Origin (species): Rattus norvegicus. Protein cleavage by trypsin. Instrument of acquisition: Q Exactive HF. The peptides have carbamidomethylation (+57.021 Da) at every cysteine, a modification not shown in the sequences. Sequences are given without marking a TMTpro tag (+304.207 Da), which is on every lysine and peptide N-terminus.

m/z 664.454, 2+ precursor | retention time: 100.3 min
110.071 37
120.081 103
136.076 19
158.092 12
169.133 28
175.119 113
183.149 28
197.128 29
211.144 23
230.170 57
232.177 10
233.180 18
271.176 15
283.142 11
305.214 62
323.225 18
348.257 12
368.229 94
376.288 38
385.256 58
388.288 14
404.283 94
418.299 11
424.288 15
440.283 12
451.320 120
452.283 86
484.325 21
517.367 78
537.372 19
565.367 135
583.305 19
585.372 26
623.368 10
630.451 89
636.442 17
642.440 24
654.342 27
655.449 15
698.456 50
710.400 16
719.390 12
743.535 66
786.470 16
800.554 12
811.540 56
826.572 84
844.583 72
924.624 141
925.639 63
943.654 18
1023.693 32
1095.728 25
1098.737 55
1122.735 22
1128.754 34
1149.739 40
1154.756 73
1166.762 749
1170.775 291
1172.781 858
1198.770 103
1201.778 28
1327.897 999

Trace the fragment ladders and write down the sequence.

The precursor m/z of 664.454 at charge 2+ translates to a neutral mass of 1326.893 Da.

y-ion series, C-terminus onward, starting at 19.018 (water plus a proton):
y1 175.119: +156.101 = R
y3 385.256: +210.137 = tentatively L/I + P, order unknown
y4 484.325: +99.069 = V
y5 585.372: +101.047 = T
y6 698.456: +113.084 = L/I
y7 811.540: +113.084 = L/I
y8 924.624: +113.084 = L/I
From the final y ion to the full peptide (MH+): 403.28 = V with the terminal +304.21

For the b series, read from the N-terminus and start from a proton (1.007):
b1 404.283: +403.276 = V with the terminal +304.21
b2 517.367: +113.084 = L/I
b3 630.451: +113.084 = L/I
b4 743.535: +113.084 = L/I
b5 844.583: +101.048 = T
b6 943.654: +99.071 = V
End of the b ladder to MH+ - H2O: 366.24 = unidentified residues

Sequence with mass gaps: VLLLTV{210.137}R. Leu and Ile weigh the same, so both are written L.

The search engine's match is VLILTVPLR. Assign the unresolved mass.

210.137 Da is PL, whose residues add up to 210.137.
Total: 1326.892 Da calculated, 1326.893 Da from the precursor.

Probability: 99%
Ion assignments: {"y1-NH3": 158.092, "y1": 175.119, "y2-NH3": 271.176, "intact tag": 305.214, "y3-NH3": 368.229, "a1": 376.288, "y3": 385.256, "b1": 404.283, "y4": 484.325, "b2": 517.367, "y5": 585.372, "b3": 630.451, "prec-H2O++": 655.449, "y6": 698.456, "b4": 743.535, "y7": 811.540, "b5-H2O": 826.572, "b5": 844.583, "y8": 924.624, "b6-H2O": 925.639, "b6": 943.654, "prec": 1327.897}